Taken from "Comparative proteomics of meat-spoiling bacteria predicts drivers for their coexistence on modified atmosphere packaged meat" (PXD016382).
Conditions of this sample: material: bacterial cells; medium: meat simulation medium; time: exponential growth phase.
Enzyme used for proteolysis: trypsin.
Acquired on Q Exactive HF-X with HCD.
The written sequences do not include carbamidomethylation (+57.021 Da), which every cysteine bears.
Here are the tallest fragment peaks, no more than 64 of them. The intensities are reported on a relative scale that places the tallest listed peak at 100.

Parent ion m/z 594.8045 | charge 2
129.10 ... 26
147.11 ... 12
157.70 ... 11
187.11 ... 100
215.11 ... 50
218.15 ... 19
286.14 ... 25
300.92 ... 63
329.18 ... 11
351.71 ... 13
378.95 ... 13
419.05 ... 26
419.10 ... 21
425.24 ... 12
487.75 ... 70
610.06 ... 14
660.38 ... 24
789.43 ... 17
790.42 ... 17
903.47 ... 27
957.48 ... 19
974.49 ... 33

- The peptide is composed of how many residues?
  Its length is 11 residues.

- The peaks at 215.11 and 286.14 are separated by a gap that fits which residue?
  The spacing of 71.03 matches alanine (A), whose residue mass is 71.04.

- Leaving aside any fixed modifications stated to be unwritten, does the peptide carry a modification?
  Modifications to report: none.

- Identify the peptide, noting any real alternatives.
  DVANEAKDQAK (99%)

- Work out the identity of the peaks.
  {"a2": 187.11, "y9²⁺": 487.75, "b2": 215.11, "y9": 974.49, "y8": 903.47, "y1-H2O": 129.10, "b3": 286.14, "y6": 660.38, "y2": 218.15, "y9-NH3": 957.48, "y7": 789.43, "y1": 147.11, "y3-NH3": 329.18}

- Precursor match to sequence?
  Compared with the calculated m/z (594.7964), the error amounts to +13.6 ppm.

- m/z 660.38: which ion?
  m/z: 660.38 | Ion: y6 | Description: the last 6 residues (AKDQAK), charge 1+

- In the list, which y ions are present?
  y1, y2, y6, y7, y8 and y9.